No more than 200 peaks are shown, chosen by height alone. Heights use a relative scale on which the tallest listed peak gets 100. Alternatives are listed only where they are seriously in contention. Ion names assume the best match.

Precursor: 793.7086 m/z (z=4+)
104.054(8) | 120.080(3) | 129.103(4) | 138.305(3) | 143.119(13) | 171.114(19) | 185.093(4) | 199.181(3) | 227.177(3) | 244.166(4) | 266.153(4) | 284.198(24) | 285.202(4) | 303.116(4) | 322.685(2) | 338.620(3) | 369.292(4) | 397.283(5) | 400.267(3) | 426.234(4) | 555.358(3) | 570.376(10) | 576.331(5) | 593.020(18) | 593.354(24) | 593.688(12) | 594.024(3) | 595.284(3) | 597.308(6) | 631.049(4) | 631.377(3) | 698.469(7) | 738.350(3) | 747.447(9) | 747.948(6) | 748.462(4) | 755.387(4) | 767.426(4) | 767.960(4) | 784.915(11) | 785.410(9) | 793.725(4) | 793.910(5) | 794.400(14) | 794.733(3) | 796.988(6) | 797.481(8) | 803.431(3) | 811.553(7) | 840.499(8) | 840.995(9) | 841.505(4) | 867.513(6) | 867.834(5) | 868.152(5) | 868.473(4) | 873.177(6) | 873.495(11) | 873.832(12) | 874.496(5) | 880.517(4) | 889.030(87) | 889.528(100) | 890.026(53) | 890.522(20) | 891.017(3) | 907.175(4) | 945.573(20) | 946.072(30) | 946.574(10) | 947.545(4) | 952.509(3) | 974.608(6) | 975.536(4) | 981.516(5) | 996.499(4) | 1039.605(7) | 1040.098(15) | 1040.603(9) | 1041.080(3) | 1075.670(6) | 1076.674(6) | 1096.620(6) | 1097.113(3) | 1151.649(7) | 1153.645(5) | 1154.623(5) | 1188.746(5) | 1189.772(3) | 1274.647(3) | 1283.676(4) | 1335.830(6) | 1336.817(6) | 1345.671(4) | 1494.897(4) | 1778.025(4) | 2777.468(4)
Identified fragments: 104.054 -> imm. M, 120.080 -> imm. F, 129.103 -> y1-H2O, 143.119 -> a2, 171.114 -> b2, 185.093 -> internal-PS, 199.181 -> internal-LI-CO, 227.177 -> internal-LI, 244.166 -> y2, 284.198 -> b3, 285.202 -> b3 iso1, 397.283 -> b4, 400.267 -> y3, 426.234 -> internal-PTLN, 555.358 -> b6, 570.376 -> y5, 593.020 -> y16^3, 593.354 -> y16^3 iso1, 593.688 -> y16^3 iso2, 594.024 -> y16^3 iso3, 698.469 -> y6, 747.447 -> y13^2, 747.948 -> y13^2 iso1, 796.988 -> y14^2, 811.553 -> y7, 840.499 -> y15^2, 840.995 -> y15^2 iso1, 880.517 -> y16-NH3^2, 889.030 -> y16^2, 889.528 -> y16^2 iso1, 890.026 -> y16^2 iso2, 890.522 -> y16^2 iso3, 945.573 -> y17^2, 946.072 -> y17^2 iso1, 946.574 -> y17^2 iso2, 974.608 -> y8, 1039.605 -> y19^2, 1040.098 -> y19^2 iso1, 1040.603 -> y19^2 iso2, 1075.670 -> y9, 1076.674 -> y9 iso1, 1096.620 -> y20^2, 1097.113 -> y20^2 iso1, 1151.649 -> b12, 1153.645 -> y21^2, 1188.746 -> y10, 1335.830 -> y11
Ranking:
#1 AVLIGTPTLNNGMLPSVSAFLTYLKGLRPK 99%
PTMs: none
Molecular formula: C146H243N37O39S
Precursor mass error: +5.1 ppm
Matched intensity: 72%
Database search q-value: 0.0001
Protein: Flavorubredoxin (SAMN02745219_01640, A0A1M6G5M6)
Protein positions: 300-329
Neutral mass: 3170.805 Da

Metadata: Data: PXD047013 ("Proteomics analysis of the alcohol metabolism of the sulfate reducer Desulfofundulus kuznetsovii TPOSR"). The sample was prepared from Desulfofundulus sp. TPOSR. Proteins were digested with trypsin. Peptides were fragmented with HCD and the spectra were recorded on Orbitrap Exploris 480.